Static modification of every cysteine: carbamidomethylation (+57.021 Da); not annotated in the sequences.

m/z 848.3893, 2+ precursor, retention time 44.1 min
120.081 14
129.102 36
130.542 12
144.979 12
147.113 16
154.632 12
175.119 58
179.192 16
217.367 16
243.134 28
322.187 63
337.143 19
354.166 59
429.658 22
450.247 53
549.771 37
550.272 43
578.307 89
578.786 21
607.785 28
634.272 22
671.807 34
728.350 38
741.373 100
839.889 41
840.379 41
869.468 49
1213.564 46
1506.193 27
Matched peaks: 741.37 [y5], 578.31 [y4], 322.19 [y2], 354.17 [b3], 175.12 [y1], 450.25 [y3], 869.47 [y6], 1213.56 [y9], 550.27 [y8++ iso1], 728.35 [y11++], 549.77 [y8++], 671.81 [y10++], 243.13 [int EL], 337.14 [b3-NH3], 120.08 [imm. F]
Best candidate: [Gln->pyro-Glu]-QELEDNDKYQQFR 99%
Chemical formula: C73H106N20O27
Calculated monoisotopic mass: 1694.7536 Da
Bond coverage: 10 of 12
Organism: Mus musculus
Neutral mass: 1694.764 Da

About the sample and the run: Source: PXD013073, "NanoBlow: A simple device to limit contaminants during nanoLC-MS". The sample comes from Mus musculus. Sample details: material: brain tryptic digest; dose: 100 ng peptide injected. The proteins had been digested by trypsin. How were the spectra acquired? On Q Exactive, using HCD.